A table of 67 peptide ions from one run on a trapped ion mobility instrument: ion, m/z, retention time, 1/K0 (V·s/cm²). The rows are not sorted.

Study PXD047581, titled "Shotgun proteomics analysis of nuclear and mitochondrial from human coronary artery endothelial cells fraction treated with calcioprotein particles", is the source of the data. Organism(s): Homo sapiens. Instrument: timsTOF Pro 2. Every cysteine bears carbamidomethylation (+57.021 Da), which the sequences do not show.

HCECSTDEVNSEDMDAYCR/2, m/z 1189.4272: 15.2 min, 1/K0 1.187
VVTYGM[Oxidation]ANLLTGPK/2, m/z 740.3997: 27.4 min, 1/K0 1.020
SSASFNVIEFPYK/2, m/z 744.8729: 40.1 min, 1/K0 0.980
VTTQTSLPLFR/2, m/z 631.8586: 32.6 min, 1/K0 0.929
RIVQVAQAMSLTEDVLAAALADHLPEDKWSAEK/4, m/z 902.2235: 51.6 min, 1/K0 1.085
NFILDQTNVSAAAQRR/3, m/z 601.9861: 24.9 min, 1/K0 0.890
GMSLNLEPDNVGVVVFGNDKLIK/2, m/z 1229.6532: 47.1 min, 1/K0 1.319
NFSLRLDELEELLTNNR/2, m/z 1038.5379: 50.9 min, 1/K0 1.197
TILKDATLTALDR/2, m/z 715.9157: 27.6 min, 1/K0 1.008
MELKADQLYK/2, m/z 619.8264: 18.6 min, 1/K0 0.944
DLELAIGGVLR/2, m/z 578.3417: 44.5 min, 1/K0 0.886
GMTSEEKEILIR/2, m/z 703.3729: 19.2 min, 1/K0 1.012
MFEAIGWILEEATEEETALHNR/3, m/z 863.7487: 53.1 min, 1/K0 1.042
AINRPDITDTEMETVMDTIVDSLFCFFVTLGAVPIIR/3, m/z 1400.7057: 54.8 min, 1/K0 1.221
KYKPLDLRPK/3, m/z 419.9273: 9.4 min, 1/K0 0.753
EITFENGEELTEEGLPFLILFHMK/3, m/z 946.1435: 53.4 min, 1/K0 1.166
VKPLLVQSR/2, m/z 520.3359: 14.6 min, 1/K0 0.843
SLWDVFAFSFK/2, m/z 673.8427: 52.8 min, 1/K0 0.953
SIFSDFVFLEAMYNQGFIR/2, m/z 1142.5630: 54.4 min, 1/K0 1.251
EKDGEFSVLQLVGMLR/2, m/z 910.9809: 51.0 min, 1/K0 1.124
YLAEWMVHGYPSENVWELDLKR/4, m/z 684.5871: 44.5 min, 1/K0 0.934
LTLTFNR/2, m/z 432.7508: 23.6 min, 1/K0 0.781
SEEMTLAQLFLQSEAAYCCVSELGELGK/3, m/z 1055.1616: 53.6 min, 1/K0 1.080
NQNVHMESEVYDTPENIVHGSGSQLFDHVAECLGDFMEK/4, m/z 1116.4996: 50.0 min, 1/K0 1.047
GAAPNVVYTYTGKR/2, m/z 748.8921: 16.4 min, 1/K0 1.019
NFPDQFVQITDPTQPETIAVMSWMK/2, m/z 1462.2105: 52.1 min, 1/K0 1.410
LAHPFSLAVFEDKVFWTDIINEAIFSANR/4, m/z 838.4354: 53.4 min, 1/K0 0.930
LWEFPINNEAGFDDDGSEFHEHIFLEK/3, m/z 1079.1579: 46.6 min, 1/K0 1.061
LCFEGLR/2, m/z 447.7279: 24.1 min, 1/K0 0.774
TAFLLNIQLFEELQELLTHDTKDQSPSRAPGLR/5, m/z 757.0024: 52.7 min, 1/K0 0.955
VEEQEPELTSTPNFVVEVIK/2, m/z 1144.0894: 46.0 min, 1/K0 1.256
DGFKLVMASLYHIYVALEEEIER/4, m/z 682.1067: 54.6 min, 1/K0 0.926
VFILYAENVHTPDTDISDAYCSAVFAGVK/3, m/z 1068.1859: 47.4 min, 1/K0 1.116
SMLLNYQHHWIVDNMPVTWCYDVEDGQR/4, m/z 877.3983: 45.2 min, 1/K0 0.929
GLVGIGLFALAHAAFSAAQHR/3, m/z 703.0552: 51.0 min, 1/K0 0.998
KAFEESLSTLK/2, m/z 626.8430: 18.2 min, 1/K0 0.936
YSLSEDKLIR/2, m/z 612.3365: 19.7 min, 1/K0 0.933
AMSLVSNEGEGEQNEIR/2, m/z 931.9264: 21.6 min, 1/K0 1.079
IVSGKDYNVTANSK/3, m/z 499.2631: 9.7 min, 1/K0 0.802
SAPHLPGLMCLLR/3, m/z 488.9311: 41.4 min, 1/K0 0.774
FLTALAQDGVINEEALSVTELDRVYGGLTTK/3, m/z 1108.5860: 51.3 min, 1/K0 1.242
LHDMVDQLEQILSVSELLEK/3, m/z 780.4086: 53.2 min, 1/K0 0.920
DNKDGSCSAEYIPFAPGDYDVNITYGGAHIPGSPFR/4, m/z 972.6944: 46.8 min, 1/K0 1.080
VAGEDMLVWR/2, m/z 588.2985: 33.3 min, 1/K0 0.888
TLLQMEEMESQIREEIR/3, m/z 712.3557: 42.1 min, 1/K0 0.931
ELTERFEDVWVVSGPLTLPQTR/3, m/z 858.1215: 47.6 min, 1/K0 0.945
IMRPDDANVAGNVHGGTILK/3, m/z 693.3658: 21.5 min, 1/K0 0.965
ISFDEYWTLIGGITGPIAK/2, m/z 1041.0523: 52.8 min, 1/K0 1.189
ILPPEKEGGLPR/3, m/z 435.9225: 15.5 min, 1/K0 0.769
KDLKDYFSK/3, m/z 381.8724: 15.1 min, 1/K0 0.737
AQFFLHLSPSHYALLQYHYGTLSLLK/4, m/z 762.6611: 46.0 min, 1/K0 0.977
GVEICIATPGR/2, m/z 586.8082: 25.6 min, 1/K0 0.870
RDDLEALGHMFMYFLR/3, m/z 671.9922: 51.8 min, 1/K0 0.969
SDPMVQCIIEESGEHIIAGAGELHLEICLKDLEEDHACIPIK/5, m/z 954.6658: 51.4 min, 1/K0 1.135
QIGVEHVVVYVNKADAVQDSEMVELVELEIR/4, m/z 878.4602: 49.2 min, 1/K0 1.071
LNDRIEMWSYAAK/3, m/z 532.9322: 27.6 min, 1/K0 0.802
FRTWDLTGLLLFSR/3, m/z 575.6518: 51.2 min, 1/K0 0.866
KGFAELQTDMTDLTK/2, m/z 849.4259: 31.7 min, 1/K0 1.091
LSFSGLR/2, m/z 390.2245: 22.4 min, 1/K0 0.745
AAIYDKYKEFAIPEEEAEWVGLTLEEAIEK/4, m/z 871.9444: 52.5 min, 1/K0 1.068
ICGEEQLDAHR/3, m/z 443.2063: 10.0 min, 1/K0 0.722
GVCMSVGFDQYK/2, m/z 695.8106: 27.7 min, 1/K0 0.967
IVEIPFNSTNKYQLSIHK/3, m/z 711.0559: 31.4 min, 1/K0 0.931
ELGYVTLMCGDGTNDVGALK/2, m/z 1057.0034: 41.3 min, 1/K0 1.183
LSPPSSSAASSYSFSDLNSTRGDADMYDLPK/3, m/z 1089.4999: 37.5 min, 1/K0 1.063
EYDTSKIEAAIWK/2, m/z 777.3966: 32.0 min, 1/K0 1.011
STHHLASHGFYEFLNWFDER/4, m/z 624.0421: 43.7 min, 1/K0 0.892